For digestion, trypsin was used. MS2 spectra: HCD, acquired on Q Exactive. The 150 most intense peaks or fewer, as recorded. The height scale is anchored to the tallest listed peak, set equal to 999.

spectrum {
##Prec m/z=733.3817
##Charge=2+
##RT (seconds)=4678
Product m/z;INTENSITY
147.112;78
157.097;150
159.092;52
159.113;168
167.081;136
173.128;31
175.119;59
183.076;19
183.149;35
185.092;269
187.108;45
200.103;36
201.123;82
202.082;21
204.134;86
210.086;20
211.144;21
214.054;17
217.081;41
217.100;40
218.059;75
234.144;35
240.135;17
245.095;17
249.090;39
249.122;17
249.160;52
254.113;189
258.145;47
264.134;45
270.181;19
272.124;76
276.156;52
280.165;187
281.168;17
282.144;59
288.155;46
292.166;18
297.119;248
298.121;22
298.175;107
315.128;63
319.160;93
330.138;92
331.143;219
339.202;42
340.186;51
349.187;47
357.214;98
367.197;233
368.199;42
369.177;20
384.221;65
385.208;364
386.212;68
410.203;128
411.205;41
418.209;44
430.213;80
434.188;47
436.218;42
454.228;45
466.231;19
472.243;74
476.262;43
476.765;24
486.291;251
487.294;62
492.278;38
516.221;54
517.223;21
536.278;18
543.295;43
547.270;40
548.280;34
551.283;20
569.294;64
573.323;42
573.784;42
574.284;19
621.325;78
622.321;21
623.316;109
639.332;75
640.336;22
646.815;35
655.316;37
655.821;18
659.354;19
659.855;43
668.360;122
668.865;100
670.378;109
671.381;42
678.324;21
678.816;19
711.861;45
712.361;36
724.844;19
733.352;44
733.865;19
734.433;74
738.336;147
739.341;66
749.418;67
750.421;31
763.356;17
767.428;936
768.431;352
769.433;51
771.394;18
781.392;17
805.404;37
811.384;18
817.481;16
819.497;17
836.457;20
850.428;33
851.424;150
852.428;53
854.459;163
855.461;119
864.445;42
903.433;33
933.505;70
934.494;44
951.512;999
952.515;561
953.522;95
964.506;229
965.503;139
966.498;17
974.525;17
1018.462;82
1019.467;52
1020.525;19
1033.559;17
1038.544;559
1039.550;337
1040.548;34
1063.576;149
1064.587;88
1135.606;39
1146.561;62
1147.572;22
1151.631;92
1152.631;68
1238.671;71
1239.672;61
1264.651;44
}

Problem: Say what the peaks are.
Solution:
y1 147.112
y2 276.156
y4 486.291
y5 573.323
y6 670.378
y7 767.428
y7^2 384.221
y8 854.459
y9 951.512
y9^2 476.262
y10 1038.544
y11 1151.631
y12 1238.671
y13^2 668.360
b3 315.128
y2-H2O 258.145
y7-H2O 749.418
y8-H2O 836.457
y9-H2O 933.505
y9-NH3 934.494
y10-H2O 1020.525
y13-H2O^2 659.354
b2-H2O 210.086
b3-H2O 297.119
b4-H2O 410.203
a2 200.103
PS-CO internal 157.097
PS-H2O internal 167.081
SL-CO internal 173.128
PI-CO internal 183.149
PS internal 185.092
SL internal 201.123
PI internal 211.144
SPS-H2O internal 254.113
PSP-H2O internal 264.134
SPS internal 272.124
PSL-H2O internal 280.165
PSP internal 282.144
SLS internal 288.155
PSL internal 298.175
PIE internal 340.186
SPSP internal 369.177
PSLS internal 385.208
PSPPS internal 466.231
PPSPI internal 492.278
PSLSPS internal 569.294
PPSPIE internal 621.325
PSL-H2O internal+i 281.168
b3-H2O+i 298.121
PSLS internal+i 386.212
b4-H2O+i 411.205
y9^2+i 476.765
y4+i 487.294
y13^2+i 668.865
y6+i 671.381
y7-H2O+i 750.421
y7+i 768.431
y7+2i 769.433
y8+i 855.461
y9+i 952.515
y9+2i 953.522
y10+i 1039.550
y10+2i 1040.548
y11+i 1152.631
y12+i 1239.672

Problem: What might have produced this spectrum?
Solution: (carb)-SPSLSPSPPSPIEK - probable

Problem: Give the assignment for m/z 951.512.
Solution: The ion y9 gives the peak at m/z 951.512; it corresponds to the last 9 residues (PSPPSPIEK), charge 1+.

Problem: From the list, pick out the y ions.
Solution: y1, y2, y4, y5, y6, y7, y8, y9, y10, y11, y12 and y13.

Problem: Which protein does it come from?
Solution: Microtubule-associated protein 1B (Map1b, P15205), residues 1248 to 1261.